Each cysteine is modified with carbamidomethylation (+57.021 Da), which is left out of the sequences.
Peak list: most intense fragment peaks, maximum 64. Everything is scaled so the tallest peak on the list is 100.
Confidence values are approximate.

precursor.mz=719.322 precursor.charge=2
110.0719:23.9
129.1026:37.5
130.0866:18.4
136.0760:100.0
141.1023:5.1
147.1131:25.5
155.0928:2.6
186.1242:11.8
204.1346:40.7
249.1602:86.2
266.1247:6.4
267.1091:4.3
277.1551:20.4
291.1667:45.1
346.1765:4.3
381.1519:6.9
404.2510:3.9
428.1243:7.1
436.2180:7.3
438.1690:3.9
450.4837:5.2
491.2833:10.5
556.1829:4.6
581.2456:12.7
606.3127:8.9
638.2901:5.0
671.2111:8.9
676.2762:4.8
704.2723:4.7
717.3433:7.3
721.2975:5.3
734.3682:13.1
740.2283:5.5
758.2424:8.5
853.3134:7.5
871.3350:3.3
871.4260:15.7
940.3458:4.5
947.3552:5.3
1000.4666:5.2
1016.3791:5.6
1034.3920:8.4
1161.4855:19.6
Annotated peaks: none made
First choice: not identified

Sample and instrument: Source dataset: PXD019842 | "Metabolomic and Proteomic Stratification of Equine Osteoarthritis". Material from Equus caballus was analysed. Sample details: material: synovial fluid; extract: ProteoMiner depleted. The protease here was trypsin. Mass spectrometer: Q Exactive.